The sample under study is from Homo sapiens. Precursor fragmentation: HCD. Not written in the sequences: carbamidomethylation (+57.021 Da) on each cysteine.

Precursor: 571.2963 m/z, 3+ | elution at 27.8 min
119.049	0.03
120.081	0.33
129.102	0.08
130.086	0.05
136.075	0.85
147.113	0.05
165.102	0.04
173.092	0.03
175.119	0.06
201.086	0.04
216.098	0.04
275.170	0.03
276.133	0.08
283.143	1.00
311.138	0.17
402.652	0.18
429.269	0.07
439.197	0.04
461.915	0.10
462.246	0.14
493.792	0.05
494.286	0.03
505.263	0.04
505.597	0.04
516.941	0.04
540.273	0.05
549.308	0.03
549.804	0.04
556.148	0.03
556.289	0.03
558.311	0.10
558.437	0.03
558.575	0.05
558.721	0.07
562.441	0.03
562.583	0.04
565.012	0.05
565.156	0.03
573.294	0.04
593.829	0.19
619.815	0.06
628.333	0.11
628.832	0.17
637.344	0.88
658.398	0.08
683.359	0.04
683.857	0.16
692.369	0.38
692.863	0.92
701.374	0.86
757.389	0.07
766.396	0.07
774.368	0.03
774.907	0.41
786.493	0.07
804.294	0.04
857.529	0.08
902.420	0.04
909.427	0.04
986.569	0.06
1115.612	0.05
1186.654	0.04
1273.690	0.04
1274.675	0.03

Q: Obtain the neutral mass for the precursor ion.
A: 1710.867 Da, found by subtracting 1.00728 from the m/z and multiplying the difference by 3.

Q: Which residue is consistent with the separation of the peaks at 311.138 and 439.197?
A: The spacing of 128.059 matches glutamine (Q), whose residue mass is 128.059.

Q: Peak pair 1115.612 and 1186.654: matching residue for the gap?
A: Spacing 71.042 -> alanine (A), residue mass 71.037.

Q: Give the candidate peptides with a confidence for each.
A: YFQSAEEAKRAIEAV (strong)

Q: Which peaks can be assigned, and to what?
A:
m/z 658.40: y(6)
m/z 786.49: y(7)
m/z 857.53: y(8)
m/z 429.27: y(8)++
m/z 986.57: y(9)
m/z 493.79: y(9)++
m/z 1115.61: y(10)
m/z 558.31: y(10)++
m/z 1186.65: y(11)
m/z 593.83: y(11)++
m/z 1273.69: y(12)
m/z 637.34: y(12)++
m/z 701.37: y(13)++
m/z 774.91: y(14)++
m/z 516.94: y(14)+++
m/z 311.14: b(2)
m/z 439.20: b(3)
m/z 549.31: y(10)-H2O++
m/z 549.80: y(10)-NH3++
m/z 628.33: y(12)-H2O++
m/z 628.83: y(12)-NH3++
m/z 692.37: y(13)-H2O++
m/z 692.86: y(13)-NH3++
m/z 766.40: y(14)-NH3++
m/z 283.14: a(2)
m/z 173.09: int AE-CO
m/z 201.09: int AE
m/z 216.10: int QS
m/z 120.08: imm F
m/z 136.08: imm Y